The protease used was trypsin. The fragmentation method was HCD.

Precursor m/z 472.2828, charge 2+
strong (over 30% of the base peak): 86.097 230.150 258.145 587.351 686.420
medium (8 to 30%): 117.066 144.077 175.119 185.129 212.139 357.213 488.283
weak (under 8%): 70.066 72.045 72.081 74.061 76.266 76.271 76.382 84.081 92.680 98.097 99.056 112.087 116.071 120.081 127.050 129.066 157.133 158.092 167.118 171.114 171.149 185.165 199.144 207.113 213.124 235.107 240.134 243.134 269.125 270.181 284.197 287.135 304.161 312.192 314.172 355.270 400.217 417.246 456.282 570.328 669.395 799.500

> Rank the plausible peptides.
(+57.02)-SIVVAIER
Confidence: probable

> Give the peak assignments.
175.12 [y1]; 304.16 [y2]; 417.25 [y3]; 488.28 [y4]; 587.35 [y5]; 686.42 [y6]; 799.50 [y7]; 258.15 [b2]; 357.21 [b3]; 456.28 [b4]; 158.09 [y1-NH3]; 287.14 [y2-NH3]; 400.22 [y3-NH3]; 570.33 [y5-NH3]; 669.40 [y6-NH3]; 240.13 [b2-H2O]; 117.07 [a1]; 230.15 [a2]; 157.13 [internal-AI-CO]; 171.11 [internal-VA]; 171.15 [internal-VV-CO]; 185.13 [internal-AI]; 199.14 [internal-VV]; 243.13 [internal-IE]; 270.18 [internal-VVA]; 284.20 [internal-VAI]; 314.17 [internal-AIE]; 72.08 [immonium V]; 86.10 [immonium L/I]; 112.09 [immonium R-NH3]

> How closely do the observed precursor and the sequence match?
A theoretical m/z of 472.2822 puts the error at +1.3 ppm.

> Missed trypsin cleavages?
No missed sites.

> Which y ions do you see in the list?
y1, y2, y3, y4, y5, y6 and y7.

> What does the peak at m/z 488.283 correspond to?
m/z 488.283 represents y4, namely the last 4 residues (AIER), charge 1+.